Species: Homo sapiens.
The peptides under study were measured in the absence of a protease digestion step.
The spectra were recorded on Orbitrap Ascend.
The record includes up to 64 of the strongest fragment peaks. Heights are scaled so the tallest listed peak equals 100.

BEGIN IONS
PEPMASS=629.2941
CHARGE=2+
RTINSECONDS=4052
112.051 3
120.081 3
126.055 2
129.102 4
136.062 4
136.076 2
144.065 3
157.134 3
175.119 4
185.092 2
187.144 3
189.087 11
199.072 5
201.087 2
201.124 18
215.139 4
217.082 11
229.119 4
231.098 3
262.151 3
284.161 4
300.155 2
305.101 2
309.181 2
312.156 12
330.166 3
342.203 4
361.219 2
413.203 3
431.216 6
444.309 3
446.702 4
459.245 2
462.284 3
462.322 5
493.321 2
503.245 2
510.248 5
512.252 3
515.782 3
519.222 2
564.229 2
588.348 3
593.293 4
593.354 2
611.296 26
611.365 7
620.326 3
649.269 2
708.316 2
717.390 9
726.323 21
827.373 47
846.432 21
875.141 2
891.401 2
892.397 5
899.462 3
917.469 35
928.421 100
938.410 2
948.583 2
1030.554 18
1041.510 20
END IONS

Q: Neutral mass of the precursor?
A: 1256.574 Da, obtained as 2 × (m/z − 1.00728).

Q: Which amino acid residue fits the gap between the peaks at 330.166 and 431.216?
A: With a residue mass of 101.048, threonine (T) matches the gap of 101.050.

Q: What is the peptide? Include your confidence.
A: DTITTDTGFMR, near certain

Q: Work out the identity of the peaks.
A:
m/z 928.421: y8
m/z 827.373: y7
m/z 611.296: y5
m/z 726.323: y6
m/z 1041.510: y9
m/z 312.156: b3-H2O
m/z 217.082: b2
m/z 189.087: a2
m/z 431.216: b4
m/z 199.072: b2-H2O
m/z 510.248: y4
m/z 215.139: int. TI
m/z 175.119: y1
m/z 593.293: y5-H2O
m/z 120.081: imm. F
m/z 413.203: b4-H2O
m/z 330.166: b3
m/z 187.144: int. TI-CO
m/z 512.252: y9-H2O^2+
m/z 708.316: y6-H2O
Likely also present: DIIAEENIVSR, charge 2, m/z 629.84; its peaks: b2 229.119, y2 262.151, b3 342.203, y3 361.219, y5 588.348, y6 717.390, y7 846.432, y8 917.469, y9 1030.554